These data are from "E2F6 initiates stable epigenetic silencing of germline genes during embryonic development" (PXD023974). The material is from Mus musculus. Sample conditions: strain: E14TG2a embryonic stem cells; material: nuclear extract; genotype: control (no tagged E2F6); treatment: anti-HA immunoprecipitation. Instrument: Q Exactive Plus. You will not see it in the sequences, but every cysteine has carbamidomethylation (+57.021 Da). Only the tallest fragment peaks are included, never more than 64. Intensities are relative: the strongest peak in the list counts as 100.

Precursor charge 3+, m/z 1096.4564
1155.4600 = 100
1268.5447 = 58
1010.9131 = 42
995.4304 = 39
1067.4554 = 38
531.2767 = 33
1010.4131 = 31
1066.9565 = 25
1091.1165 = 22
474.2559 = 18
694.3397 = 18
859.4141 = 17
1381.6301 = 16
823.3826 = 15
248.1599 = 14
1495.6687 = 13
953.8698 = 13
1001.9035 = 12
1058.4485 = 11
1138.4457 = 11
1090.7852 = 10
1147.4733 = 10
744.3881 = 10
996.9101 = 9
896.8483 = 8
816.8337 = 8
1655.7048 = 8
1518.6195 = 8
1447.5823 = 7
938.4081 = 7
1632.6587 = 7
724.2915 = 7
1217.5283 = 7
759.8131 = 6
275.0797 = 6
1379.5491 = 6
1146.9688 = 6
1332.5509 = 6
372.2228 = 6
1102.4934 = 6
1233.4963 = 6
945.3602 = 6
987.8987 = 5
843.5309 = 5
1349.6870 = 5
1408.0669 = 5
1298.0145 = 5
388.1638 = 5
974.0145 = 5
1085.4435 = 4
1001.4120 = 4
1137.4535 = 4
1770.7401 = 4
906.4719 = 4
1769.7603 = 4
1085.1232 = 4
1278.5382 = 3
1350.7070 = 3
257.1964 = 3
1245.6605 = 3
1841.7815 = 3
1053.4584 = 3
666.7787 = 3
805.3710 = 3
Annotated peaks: y2 +TK (248.1599) | y4 +PE (474.2559) | y5 +G (531.2767) | y6 +Y (694.3397) | y7 +E (823.3826) | y8 +D (938.4081) | y9 +G (995.4304) | y10 +C (1155.4600) | y11 +I (1268.5447) | y12 +L (1381.6301) | y13 +N (1495.6687) | y14 +C (1655.7048) | b2 +KK (257.1964) | b3 +D (372.2228) | b6 +KED (744.3881) | b7 +D (859.4141) | b10 +GGE (1102.4934) | b11 +D (1217.5283) | b12 +D (1332.5509) | b12^2 (666.7787) | b13 +D (1447.5823) | b13^2 (724.2915) | b14 +A (1518.6195) | b14^2 (759.8131) | b15 +N (1632.6587) | b15^2 (816.8337) | b16^2 +C (896.8483) | b17^2 +N (953.8698) | b18^2 +L (1010.4131) | b19^2 +I (1066.9565) | b20^2 +C (1146.9688) | y7-18 (805.3710) | y10-18 (1137.4535) | b17-17^2 (945.3602) | b18-18^2 (1001.4120) | b18-17^2 (1001.9035) | b19-17^2 (1058.4485) | precursor-17^3 (1090.7852) | internal NC (275.0797) | internal CNL (388.1638) | b18^2 isotope (1010.9131) | b19^2 isotope (1067.4554) | precursor-17^3 isotope (1091.1165) | b20^2 isotope (1147.4733)
Peptide: KKDKEDDGGEDDDANCNLICGDEYGPETK
Match confidence: 0.99
Not ruled out: none in contention
Mods: only the fixed ones
Formula: C131H203N37O58S2
Precursor mass error: -1.2 ppm
Intensity explained: 88%
From protein: ATP-dependent RNA helicase A (Dhx9, O70133)
Location: 595-623
Organism: Mus musculus